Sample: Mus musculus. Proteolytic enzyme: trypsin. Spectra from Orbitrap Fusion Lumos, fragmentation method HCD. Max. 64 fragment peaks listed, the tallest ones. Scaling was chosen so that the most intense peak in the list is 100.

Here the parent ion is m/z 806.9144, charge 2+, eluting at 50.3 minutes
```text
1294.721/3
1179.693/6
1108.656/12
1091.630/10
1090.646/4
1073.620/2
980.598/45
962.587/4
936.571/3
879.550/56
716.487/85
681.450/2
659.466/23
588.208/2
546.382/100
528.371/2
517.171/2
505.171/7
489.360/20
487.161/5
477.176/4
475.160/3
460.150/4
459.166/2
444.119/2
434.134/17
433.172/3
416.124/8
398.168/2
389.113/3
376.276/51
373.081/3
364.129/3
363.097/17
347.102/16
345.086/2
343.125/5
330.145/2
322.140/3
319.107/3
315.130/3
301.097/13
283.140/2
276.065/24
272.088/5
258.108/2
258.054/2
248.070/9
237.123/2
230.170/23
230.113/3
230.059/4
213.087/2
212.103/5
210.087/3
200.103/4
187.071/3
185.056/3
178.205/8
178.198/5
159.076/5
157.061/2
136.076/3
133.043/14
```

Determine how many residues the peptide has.
Residues: 13.

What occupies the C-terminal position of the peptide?
Lysine, written K.

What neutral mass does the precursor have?
Computed: 1611.814 Da. Method: (m/z − 1.00728) × 2.

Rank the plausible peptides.
ASC[Carbamidomethyl]DAQTYGIGLK[TMT6plex]
Match probability: 99%

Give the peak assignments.
133.043 = C(cam) immonium, 136.076 = Y immonium, 159.076 = b2, 187.071 = DA internal, 200.103 = AQ internal, 212.103 = QT-H2O internal, 230.059 = SC[Carbamidomethyl]-H2O internal, 230.113 = QT internal, 230.170 = intact tag, 248.070 = SC[Carbamidomethyl] internal, 276.065 = C[Carbamidomethyl]D internal, 301.097 = b3-H2O, 315.130 = DAQ internal, 319.107 = b3, 322.140 = TYG internal, 345.086 = SC[Carbamidomethyl]D-H2O internal, 347.102 = C[Carbamidomethyl]DA internal, 363.097 = SC[Carbamidomethyl]D internal, 376.276 = y1, 416.124 = b4-H2O, 434.134 = b4, 475.160 = C[Carbamidomethyl]DAQ internal, 477.176 = a5, 487.161 = b5-H2O, 489.360 = y2, 505.171 = b5, 528.371 = y3-H2O, 546.382 = y3, 659.466 = y4, 716.487 = y5, 879.550 = y6, 962.587 = y7-H2O, 980.598 = y7, 1090.646 = y8-H2O, 1091.630 = y8-NH3, 1108.656 = y8, 1179.693 = y9, 1294.721 = y10

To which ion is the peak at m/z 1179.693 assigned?
You are looking at y9 at m/z 1179.693, which corresponds to the last 9 residues (AQTYGIGLK), charge 1+.

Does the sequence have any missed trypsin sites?
None present.